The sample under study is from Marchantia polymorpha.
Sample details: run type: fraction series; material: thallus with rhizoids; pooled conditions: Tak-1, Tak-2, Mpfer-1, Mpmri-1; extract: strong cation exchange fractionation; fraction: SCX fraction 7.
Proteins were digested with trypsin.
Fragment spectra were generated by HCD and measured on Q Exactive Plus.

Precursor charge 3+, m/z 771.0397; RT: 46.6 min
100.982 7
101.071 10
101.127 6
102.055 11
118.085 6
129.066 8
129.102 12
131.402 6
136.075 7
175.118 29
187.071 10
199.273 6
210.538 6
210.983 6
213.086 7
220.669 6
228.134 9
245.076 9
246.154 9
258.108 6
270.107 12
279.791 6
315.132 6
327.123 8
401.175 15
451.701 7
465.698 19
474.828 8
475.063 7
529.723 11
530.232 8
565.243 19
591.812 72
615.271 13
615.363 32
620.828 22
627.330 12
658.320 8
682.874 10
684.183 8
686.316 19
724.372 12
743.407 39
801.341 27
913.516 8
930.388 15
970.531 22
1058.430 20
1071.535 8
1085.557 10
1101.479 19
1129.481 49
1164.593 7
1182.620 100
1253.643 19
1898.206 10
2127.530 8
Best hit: REGSGQADEQAPDGGLQGAQLAR [firm]
Molecular formula: C92H151N33O37
Calculated mass: 2310.0949 Da
Explained intensity: 78%
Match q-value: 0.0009
Observed mass: 2310.097 Da
Marked peaks: 101.07 = imm. Q, 102.06 = imm. E, 129.07 = internal-GA, 175.12 = y(1), 187.07 = internal-EG, 213.09 = internal-PD, 228.13 = internal-GGL, 245.08 = internal-DE, 246.15 = y(2), 258.11 = internal-EQ, 270.11 = internal-PDG, 401.18 = b(8) 2+, 465.70 = b(9) 2+, 529.72 = b(10) 2+, 565.24 = b(11) 2+, 591.81 = y(12) 2+, 615.27 = b(6), 615.36 = y(6), 627.33 = y(13) 2+, 658.32 = a(7), 686.32 = b(7), 743.41 = y(7), 801.34 = b(8), 913.52 = y(9), 930.39 = b(9), 970.53 = y(10), 1058.43 = b(10), 1085.56 = y(11), 1101.48 = a(11), 1129.48 = b(11), 1164.59 = y(12)-H2O, 1182.62 = y(12), 1253.64 = y(13)